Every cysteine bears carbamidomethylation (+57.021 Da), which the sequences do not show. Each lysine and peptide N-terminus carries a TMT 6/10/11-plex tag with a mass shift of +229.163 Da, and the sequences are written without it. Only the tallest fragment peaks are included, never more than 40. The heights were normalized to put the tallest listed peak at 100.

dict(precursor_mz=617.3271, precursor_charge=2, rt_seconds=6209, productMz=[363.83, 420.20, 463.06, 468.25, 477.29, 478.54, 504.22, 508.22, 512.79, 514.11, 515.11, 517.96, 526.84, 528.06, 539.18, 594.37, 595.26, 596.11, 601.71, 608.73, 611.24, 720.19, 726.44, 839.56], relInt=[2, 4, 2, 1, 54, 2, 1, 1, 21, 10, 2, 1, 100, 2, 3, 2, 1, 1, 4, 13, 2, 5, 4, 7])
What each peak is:
y6	720.19
b2 +FH	514.11
b3 +P	611.24
b4 +D	726.44
b4 2+	363.83
b6 2+ +IN	477.29
b7 2+ +V	526.84
b2 13C	515.11
Proposed sequence: FHPDINVY
Confidence in the match: very strong, 99%
Modifications: only the fixed ones
Theoretical neutral mass: 1232.6393 Da
Cleavages seen: 5 of 7
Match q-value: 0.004
Observed mass: 1232.640 Da

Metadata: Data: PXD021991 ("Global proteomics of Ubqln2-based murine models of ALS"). Species in the dataset: Homo sapiens and Mus musculus. Experimental condition: material: hippocampus; tmt channels: Ubqln2 knockout and wild type littermates mixed; method: TMT10-plex SPS-MS3, Orbitrap Fusion; fraction: 6. The protein sample was treated with trypsin for digestion. Fragmentation method: CID. Fragment tolerance: 0.5 m/z.